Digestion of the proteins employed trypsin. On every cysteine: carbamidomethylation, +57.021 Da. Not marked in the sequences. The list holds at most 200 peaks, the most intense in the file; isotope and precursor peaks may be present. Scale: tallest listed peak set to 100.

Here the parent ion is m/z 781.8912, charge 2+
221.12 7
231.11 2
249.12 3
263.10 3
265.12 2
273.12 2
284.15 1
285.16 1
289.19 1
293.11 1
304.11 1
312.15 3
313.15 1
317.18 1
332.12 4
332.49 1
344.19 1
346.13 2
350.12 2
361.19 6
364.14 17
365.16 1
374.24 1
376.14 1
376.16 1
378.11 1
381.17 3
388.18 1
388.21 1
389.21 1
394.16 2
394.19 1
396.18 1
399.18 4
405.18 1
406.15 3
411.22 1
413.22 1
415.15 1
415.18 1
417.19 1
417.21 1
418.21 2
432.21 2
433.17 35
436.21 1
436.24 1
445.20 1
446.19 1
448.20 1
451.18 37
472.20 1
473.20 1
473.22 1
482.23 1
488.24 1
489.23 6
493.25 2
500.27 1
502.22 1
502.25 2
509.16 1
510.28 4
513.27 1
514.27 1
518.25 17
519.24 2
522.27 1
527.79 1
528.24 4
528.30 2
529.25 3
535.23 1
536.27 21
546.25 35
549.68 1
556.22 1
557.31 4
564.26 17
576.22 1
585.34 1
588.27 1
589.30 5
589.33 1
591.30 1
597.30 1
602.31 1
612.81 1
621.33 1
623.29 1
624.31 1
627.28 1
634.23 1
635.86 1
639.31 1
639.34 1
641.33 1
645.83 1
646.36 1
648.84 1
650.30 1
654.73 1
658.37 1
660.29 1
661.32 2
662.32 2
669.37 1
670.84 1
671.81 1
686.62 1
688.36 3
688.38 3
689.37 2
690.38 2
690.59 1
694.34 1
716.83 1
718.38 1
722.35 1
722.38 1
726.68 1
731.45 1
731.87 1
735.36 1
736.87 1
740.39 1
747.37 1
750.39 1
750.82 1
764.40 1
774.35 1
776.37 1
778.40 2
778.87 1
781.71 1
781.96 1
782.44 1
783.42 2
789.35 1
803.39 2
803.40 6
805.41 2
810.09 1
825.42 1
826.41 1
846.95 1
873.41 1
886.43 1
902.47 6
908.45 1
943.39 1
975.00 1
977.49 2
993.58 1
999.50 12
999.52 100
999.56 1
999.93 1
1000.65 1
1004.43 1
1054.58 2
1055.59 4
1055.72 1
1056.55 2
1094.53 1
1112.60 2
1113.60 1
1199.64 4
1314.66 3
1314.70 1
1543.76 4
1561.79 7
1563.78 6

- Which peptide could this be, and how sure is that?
  TFDSIPVDVVEWR
How sure: 99%

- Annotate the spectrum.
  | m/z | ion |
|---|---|
| 361.19 | y2 |
| 589.30 | y4 |
| 688.38 | y5 |
| 803.40 | y6 |
| 902.47 | y7 |
| 999.52 | y8 |
| 500.27 | y8²⁺ |
| 1112.60 | y9 |
| 1199.64 | y10 |
| 1314.66 | y11 |
| 364.14 | b3 |
| 451.18 | b4 |
| 564.26 | b5 |
| 661.32 | b6 |
| 473.22 | y3-NH3 |
| 648.84 | y11-H2O²⁺ |
| 346.13 | b3-H2O |
| 433.17 | b4-H2O |
| 546.25 | b5-H2O |
| 221.12 | a2 |
| 536.27 | a5 |
| 312.15 | int. PVD |
| 411.22 | int. PVDV |
| 1113.60 | y9+i |